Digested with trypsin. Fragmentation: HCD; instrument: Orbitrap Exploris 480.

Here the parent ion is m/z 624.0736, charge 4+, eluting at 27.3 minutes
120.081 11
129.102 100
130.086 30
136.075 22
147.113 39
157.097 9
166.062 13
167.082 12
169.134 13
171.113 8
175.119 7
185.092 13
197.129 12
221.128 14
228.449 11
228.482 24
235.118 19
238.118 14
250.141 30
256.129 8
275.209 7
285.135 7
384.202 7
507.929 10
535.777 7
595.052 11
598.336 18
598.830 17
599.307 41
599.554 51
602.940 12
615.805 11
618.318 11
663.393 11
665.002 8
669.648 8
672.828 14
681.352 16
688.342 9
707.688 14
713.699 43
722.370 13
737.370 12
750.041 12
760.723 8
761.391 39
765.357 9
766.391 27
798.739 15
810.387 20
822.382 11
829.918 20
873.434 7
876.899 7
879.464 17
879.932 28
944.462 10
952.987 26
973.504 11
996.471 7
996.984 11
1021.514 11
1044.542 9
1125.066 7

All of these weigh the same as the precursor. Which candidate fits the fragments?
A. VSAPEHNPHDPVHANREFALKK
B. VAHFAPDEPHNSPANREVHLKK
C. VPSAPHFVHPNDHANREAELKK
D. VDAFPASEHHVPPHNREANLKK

C, peptide VPSAPHFVHPNDHANREAELKK.

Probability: 99%
Marked peaks: immonium F (120.081), y1-H2O (129.102), y1-NH3 (130.086), y1 (147.113), a2 (169.134), b2 (197.129), int(PSA-H2O) (238.118), int(PSA) (256.129), y2 (275.209), int(HFV) (384.202), y13 3+ (507.929), y10 2+ (598.336), y21 4+ (599.307), y21 4+ M+1 (599.554), int(PHFVH) (618.318), y17 3+ (681.352), y18 3+ (713.699), y19 3+ (737.370), y13 2+ (761.391), y20 3+ (766.391), y21 3+ (798.739), y14 2+ (829.918), y15 2+ (879.464), b16-H2O 2+ (879.932), b17-H2O 2+ (944.462), y16 2+ (952.987), y17 2+ (1021.514)